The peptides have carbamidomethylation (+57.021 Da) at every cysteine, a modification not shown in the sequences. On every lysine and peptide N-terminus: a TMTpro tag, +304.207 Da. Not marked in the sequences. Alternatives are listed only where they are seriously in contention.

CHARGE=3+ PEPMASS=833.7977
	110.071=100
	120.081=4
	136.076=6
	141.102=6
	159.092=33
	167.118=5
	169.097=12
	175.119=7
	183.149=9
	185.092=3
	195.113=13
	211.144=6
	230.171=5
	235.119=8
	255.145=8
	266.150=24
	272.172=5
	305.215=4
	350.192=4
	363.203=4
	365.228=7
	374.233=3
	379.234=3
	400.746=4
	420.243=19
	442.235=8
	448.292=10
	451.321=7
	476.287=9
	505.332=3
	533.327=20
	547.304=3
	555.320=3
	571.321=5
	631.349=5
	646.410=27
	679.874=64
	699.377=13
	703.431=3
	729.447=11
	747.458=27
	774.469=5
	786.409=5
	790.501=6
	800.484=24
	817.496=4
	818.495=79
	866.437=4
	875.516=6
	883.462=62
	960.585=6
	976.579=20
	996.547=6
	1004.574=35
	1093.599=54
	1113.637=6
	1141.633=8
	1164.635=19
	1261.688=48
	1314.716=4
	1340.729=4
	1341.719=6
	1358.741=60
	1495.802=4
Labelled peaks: {"y1": 175.119, "y2": 272.172, "y7": 699.377, "y7²⁺": 350.192, "y8": 786.409, "y9": 883.462, "y9²⁺": 442.235, "y10": 996.547, "y11": 1093.599, "y11²⁺": 547.304, "y12": 1164.635, "y13": 1261.688, "y13²⁺": 631.349, "y14": 1358.741, "y14²⁺": 679.874, "y15": 1495.802, "b1": 420.243, "b2": 533.327, "b3": 646.410, "b4": 747.458, "b5": 818.495, "b6": 1004.574, "b7": 1141.633, "b7²⁺": 571.321, "y2-NH3": 255.145, "y9-NH3": 866.437, "y14-H2O": 1340.729, "y14-NH3": 1341.719, "b4-H2O": 729.447, "b5-H2O": 800.484, "a2": 505.332, "a5": 790.501, "a6": 976.579, "a7": 1113.637, "int. PA-CO": 141.102, "int. PP-CO": 167.118, "int. PA": 169.097, "int. PL-CO": 183.149, "int. PS": 185.092, "int. PP": 195.113, "int. PL": 211.144, "int. HP": 235.119, "int. PPA": 266.150, "int. PPAP": 363.203, "int. PAPL": 379.234, "int. PPAPL": 476.287, "H immonium": 110.071, "W immonium": 159.092, "tag ion": 305.215}
Possible identities:
- DIITAWHPPAPLPSPGTTAPR [firm, 99%]
Chemical formula: C109[13C]7H180N28[15N]2O31
Monoisotopic mass: 2498.3606 Da
Error: +4.3 ppm
Matched intensity: 92%
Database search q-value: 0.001
Protein: Interleukin-1 receptor-associated kinase 1 (IRAK1, P51617)
Protein positions: 97-117
Measured neutral mass: 2498.371 Da

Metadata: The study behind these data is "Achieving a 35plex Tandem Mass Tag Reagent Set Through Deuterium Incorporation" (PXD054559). The sample under study is from Homo sapiens. Sample details: material: cells. Digestion protease: trypsin. MS2 fragmentation method: HCD.